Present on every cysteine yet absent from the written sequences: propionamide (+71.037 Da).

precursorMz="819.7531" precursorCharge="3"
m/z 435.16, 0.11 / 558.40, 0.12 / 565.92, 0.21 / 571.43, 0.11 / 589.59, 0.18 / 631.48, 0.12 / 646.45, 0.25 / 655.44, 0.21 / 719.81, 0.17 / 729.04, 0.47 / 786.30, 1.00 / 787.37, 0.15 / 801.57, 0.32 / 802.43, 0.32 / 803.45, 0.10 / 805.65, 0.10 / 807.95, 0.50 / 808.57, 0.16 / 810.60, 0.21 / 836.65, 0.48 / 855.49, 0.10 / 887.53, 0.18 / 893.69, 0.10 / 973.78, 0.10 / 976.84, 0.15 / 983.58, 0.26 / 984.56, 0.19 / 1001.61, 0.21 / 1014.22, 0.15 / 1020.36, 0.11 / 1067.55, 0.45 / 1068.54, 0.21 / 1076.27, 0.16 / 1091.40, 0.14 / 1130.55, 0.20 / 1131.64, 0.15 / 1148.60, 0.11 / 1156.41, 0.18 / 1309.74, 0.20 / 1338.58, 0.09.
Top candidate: LVRPYLYDASMFNTPSAEIAAK
Estimated probability: 0.90
Modified residues: none; Chemical formula: C112H173N27O33S; Calculated monoisotopic mass: 2456.2410 Da; Share of listed intensity explained: 50%; Bonds covered: 5 of 21; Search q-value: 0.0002
Peak assignments:
* 565.92 = y11-H2O^2
* 631.48 = y12-H2O^2
* 646.45 = b11-H2O^2
* 655.44 = b11^2
* 719.81 = y14^2 or b12-H2O^2
* 729.04 = b12^2
* 786.30 = y8 or b13^2
* 836.65 = b14^2
* 887.53 = y9
* 983.58 = y10-H2O
* 984.56 = y10-H2O iso1
* 1001.61 = y10
* 1076.27 = b19-H2O^2
* 1148.60 = y11
* 1156.41 = b21^2
* 1309.74 = b11

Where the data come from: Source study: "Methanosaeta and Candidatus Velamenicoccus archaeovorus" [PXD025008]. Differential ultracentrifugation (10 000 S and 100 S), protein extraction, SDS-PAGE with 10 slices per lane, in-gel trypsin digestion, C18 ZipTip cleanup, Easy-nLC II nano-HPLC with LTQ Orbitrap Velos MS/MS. Experimental condition: run type: fraction series; organism: Methanosaeta and Candidatus Velamenicoccus archaeovorus (enrichment culture); material: cells; medium: methanogenic medium with limonene as carbon source; extract: 10 000 S pellet (10kS cells); fraction: gel slice 04. Enzymatic digestion was performed using trypsin. The peptide ions were fragmented by CID; the mass spectrometer was LTQ Orbitrap Velos. MS2 resolution: low (0.5 m/z tolerance).